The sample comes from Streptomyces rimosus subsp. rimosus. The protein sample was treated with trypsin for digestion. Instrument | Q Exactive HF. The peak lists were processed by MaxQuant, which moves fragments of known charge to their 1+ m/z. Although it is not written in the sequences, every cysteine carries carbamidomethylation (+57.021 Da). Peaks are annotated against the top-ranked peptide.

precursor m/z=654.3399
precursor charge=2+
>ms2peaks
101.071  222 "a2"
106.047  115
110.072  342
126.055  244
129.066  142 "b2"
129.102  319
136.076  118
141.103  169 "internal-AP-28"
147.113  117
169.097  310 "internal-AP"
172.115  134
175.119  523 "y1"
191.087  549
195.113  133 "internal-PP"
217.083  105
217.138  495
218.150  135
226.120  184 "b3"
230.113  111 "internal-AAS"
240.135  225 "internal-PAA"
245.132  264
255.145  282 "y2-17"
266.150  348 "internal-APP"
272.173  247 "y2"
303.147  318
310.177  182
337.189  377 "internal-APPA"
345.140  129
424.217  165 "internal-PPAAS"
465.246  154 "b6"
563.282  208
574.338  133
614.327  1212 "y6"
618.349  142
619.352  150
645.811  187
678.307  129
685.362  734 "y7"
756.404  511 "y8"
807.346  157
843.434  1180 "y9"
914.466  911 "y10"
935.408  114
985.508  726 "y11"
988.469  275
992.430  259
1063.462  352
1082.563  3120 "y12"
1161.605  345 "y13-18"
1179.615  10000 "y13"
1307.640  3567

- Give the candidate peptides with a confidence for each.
  GAPPAASAAPSSAPR [99%]

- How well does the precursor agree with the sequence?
  Expected m/z 654.3388; deviation +1.7 ppm.